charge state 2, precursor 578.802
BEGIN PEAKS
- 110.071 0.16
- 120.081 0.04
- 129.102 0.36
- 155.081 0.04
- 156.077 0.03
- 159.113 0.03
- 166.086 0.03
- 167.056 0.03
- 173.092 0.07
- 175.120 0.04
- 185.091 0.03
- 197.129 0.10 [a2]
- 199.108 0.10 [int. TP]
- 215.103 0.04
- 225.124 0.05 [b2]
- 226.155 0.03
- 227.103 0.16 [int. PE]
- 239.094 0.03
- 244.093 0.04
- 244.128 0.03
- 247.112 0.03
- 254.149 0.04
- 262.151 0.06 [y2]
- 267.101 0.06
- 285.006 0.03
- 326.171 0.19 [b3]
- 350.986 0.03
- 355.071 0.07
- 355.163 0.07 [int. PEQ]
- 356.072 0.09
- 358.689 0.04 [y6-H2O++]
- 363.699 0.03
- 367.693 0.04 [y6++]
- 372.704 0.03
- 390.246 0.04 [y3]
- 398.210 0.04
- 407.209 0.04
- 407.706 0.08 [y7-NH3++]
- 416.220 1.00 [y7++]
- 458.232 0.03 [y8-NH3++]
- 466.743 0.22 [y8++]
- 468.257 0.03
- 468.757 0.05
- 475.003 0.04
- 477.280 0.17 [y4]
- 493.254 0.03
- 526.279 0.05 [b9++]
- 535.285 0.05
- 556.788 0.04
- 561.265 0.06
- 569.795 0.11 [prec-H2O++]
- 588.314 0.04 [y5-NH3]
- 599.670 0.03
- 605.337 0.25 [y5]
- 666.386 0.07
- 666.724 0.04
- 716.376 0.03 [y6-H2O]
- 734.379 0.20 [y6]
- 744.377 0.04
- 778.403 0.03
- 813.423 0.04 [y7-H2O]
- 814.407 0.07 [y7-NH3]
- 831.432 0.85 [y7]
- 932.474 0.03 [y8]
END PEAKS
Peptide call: (pyro)-QITPEQSKRS
Confidence: 99%
Calculated monoisotopic mass: 1155.5884 Da
Cleavages seen: 8 of 9

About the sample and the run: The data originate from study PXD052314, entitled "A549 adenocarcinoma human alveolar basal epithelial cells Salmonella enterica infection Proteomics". The study covers Escherichia coli and Homo sapiens. Sample conditions: strain: A549; material: cells. Was there a digestion step? No, the peptides were measured without protease treatment. Acquisition: HCD on Orbitrap Exploris 480.